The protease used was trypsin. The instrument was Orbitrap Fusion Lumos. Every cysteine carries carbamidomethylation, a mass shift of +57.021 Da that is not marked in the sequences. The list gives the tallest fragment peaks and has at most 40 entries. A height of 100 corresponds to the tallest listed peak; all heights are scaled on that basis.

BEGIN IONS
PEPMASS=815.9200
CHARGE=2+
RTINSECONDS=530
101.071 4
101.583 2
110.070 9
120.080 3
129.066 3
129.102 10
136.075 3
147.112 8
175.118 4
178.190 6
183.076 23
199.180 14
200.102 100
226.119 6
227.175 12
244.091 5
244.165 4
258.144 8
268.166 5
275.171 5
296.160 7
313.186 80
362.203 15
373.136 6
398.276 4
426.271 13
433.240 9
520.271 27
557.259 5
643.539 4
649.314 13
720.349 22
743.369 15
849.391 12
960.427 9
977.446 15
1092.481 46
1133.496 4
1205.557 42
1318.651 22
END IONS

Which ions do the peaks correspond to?
- Q immonium, 101.071
- y1-H2O, 129.102
- y1, 147.112
- b2-NH3, 183.076
- int(LL-CO), 199.180
- b2, 200.102
- int(LL), 227.175
- int(DQ), 244.091
- y2-NH3, 258.144
- y2, 275.171
- b3-NH3, 296.160
- b3, 313.186
- y3, 362.203
- int(DQE), 373.136
- a4, 398.276
- b4, 426.271
- y4, 433.240
- y5, 520.271
- y6, 649.314
- y7, 720.349
- y8, 849.391
- y9-NH3, 960.427
- y9, 977.446
- y10, 1092.481
- y11, 1205.557
- y12, 1318.651

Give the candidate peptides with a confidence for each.
#1 AQLLLDQEAESASQK: 99%

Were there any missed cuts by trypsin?
Count: 0.

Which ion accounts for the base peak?
m/z: 200.102 | Ion: b2 | Description: the first 2 residues (AQ), charge 1+

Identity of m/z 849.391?
m/z 849.391 = y8; the last 8 residues (EAESASQK), charge 1+.

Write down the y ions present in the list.
y1, y2, y3, y4, y5, y6, y7, y8, y9, y10, y11 and y12.